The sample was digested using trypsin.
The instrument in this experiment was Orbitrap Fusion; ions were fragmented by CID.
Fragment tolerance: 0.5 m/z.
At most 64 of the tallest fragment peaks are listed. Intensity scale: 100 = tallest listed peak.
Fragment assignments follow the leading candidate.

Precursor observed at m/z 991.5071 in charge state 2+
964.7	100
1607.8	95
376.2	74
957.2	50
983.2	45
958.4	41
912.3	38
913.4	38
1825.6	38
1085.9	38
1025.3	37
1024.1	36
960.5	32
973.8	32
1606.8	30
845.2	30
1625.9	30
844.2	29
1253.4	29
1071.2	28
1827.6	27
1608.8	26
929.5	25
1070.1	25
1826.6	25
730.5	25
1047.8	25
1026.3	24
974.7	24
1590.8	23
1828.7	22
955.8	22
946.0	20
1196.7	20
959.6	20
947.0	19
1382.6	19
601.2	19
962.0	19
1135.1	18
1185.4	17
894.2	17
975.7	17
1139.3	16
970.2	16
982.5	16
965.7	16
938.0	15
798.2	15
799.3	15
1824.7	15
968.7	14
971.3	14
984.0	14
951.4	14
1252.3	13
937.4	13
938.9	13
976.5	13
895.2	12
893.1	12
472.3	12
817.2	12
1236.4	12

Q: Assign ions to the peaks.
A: 376.2 y1+, 601.2 b3+, 798.2 y4+, 844.2 b5+, 894.2 y5-H2O+, 912.3 y5+, 957.2 b6+, 982.5 parent-H2O++, 983.2 parent-NH3++, 1025.3 y6+, 1026.3 y6+ 13C, 1070.1 b7+, 1252.3 y8+

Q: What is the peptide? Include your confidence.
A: [TMT6plex]-QNEENILNC[Carbamidomethyl]FDK[TMT6plex], very strong

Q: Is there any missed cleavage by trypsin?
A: No.

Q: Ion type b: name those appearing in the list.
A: b3, b5, b6 and b7.

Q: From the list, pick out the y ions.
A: y1, y4, y5, y6 and y8.